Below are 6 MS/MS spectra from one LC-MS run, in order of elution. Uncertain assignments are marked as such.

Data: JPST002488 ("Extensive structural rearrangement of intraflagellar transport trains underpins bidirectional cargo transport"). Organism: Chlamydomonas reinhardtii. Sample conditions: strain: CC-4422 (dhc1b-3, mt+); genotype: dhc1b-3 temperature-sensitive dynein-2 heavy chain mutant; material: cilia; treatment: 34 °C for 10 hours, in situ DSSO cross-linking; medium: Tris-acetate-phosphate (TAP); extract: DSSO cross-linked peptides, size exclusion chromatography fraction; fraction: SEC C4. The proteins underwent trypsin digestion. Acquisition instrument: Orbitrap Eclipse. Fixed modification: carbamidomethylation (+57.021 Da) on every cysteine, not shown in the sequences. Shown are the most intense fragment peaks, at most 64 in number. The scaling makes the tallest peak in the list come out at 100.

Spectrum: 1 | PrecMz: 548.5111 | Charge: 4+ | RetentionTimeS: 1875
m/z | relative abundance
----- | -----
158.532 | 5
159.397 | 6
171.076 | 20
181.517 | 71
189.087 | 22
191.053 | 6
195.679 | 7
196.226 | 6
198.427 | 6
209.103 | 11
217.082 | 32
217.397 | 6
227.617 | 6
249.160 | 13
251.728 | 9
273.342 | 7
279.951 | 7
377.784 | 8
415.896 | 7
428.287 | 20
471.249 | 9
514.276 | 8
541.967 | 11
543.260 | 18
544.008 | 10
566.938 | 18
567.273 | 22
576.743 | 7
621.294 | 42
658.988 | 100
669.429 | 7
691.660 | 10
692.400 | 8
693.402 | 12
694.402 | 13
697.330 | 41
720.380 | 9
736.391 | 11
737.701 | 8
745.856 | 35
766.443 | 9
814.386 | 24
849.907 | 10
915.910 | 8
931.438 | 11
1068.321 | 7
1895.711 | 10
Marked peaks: none made
Best match: not identified
Observed mass: 2190.015 Da

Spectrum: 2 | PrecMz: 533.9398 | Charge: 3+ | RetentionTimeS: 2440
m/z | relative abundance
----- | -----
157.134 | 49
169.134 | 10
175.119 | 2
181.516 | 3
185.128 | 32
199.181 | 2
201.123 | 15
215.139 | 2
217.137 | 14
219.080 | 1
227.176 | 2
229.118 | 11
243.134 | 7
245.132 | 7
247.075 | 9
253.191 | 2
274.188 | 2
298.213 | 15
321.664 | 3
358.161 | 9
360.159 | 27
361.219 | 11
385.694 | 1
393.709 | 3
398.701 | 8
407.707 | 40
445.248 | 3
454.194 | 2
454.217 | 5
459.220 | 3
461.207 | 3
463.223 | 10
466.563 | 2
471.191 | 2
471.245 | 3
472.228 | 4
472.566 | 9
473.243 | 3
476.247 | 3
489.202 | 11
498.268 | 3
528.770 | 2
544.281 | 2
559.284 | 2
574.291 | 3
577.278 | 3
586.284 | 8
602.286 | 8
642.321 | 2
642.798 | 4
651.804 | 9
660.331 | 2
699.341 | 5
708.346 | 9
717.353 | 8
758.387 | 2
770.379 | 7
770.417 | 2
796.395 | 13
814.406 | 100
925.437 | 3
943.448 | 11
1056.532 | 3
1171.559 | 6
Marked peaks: none made
Best match: unassigned
Observed mass: 1598.798 Da

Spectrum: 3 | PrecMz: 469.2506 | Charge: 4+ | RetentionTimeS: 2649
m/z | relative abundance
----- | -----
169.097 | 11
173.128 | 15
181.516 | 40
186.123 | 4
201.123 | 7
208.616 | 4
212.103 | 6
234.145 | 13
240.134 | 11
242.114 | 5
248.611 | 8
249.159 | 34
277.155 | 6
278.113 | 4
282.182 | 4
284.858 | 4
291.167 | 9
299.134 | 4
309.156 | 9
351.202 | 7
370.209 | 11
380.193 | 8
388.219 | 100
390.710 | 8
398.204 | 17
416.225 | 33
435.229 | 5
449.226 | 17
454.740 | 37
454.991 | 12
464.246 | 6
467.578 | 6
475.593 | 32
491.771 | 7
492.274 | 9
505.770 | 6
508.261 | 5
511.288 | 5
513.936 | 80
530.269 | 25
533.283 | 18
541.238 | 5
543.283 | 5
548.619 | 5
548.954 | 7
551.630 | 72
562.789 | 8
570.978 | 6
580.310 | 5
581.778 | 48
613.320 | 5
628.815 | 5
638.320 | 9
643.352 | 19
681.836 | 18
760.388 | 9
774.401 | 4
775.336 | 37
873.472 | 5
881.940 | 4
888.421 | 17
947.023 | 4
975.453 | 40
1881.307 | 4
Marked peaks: none made
Best match: unidentified
Observed mass: 1872.973 Da

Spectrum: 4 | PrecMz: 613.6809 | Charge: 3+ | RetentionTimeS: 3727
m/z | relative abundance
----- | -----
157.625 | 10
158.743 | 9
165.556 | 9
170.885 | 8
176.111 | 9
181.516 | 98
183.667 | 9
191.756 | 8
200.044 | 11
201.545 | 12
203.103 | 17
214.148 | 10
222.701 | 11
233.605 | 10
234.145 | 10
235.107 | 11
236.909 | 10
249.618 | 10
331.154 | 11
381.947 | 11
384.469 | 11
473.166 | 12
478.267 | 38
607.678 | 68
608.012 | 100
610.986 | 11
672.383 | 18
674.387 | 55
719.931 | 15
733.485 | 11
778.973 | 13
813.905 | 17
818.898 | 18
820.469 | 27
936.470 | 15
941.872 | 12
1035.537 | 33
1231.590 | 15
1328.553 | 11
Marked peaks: 234.15 y2; 235.11 internal FS; 478.27 y4; 607.68 precursor-H2O^3+; 608.01 precursor-H2O^3+ 13C; 672.38 b13-H2O^2+; 674.39 y6; 719.93 y12^2+; 820.47 y15^2+; 936.47 b9-NH3; 1035.54 b10-NH3
Best match: QAGGSWRPLVLPVPFSK (0.90)
Molecular formula: C87H135N23O21
Calculated monoisotopic mass: 1838.0203 Da
Cleavages seen: 5 of 16
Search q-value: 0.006
Source protein: SGNH hydrolase-type esterase domain-containing protein (CHLRE_06g295500v5, A0A2K3DQP1)
Observed mass: 1838.021 Da

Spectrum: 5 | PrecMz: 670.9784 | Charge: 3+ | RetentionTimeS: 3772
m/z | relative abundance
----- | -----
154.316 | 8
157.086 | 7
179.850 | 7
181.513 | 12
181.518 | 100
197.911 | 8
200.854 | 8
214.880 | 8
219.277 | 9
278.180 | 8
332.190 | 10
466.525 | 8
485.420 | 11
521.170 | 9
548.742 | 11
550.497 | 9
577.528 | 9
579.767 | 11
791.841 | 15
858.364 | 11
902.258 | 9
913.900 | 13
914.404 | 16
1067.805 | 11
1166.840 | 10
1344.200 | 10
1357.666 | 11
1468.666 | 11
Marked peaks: none made
Best match: unassigned
Observed mass: 2009.913 Da

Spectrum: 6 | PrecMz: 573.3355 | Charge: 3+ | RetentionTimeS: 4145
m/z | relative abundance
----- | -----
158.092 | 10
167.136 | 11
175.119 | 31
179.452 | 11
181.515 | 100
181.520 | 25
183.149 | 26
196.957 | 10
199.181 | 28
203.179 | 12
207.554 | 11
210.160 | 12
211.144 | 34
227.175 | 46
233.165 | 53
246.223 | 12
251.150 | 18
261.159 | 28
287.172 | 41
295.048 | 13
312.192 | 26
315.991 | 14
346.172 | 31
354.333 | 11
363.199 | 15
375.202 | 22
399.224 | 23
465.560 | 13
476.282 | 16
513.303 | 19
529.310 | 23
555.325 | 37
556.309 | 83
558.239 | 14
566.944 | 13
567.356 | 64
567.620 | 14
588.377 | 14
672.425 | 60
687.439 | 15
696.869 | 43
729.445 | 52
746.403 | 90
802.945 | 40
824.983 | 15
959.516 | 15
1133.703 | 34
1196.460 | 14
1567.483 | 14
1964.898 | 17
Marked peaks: none made
Best match: unassigned
Observed mass: 1716.985 Da